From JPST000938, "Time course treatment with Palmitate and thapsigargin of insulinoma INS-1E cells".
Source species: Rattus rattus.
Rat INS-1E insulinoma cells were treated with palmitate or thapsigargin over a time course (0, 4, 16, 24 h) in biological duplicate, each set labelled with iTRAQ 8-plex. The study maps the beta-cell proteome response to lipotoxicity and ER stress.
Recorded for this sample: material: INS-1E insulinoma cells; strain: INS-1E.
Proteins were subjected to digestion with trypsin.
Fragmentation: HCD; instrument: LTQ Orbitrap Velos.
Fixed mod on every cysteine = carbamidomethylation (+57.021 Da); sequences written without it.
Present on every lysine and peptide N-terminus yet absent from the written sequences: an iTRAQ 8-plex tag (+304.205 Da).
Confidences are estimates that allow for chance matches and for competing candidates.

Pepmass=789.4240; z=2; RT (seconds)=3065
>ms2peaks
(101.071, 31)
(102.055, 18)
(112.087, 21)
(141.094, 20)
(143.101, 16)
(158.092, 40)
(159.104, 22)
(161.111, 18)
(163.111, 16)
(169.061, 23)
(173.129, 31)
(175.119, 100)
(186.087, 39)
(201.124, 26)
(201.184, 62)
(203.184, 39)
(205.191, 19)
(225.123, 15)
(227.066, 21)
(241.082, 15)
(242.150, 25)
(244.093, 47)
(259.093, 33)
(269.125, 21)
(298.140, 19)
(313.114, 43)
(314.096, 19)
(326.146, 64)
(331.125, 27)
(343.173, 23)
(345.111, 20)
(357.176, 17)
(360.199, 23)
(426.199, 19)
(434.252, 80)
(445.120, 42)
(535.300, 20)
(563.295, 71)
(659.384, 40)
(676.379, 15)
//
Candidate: EEIQDSLVGQR, 0.99
Chemical formula: C59[13C]7H112N19[15N]O24 | Bond coverage: 6 of 10 | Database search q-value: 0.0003 | Source protein: Serine/threonine-protein kinase MARK2 (Mark2, O08679) | Neutral mass: 1576.833 Da
Peak labels: immonium Q 101.071; immonium E 102.055; immonium R-NH3 112.087; y(1)-NH3 158.092; y(1) 175.119; internal-QDS-H2O 313.114; internal-QDS 331.125; y(3)-NH3 343.173; internal-IQD 357.176; y(3) 360.199; b(1) 434.252; a(2) 535.300; b(2) 563.295; y(6) 659.384; b(3) 676.379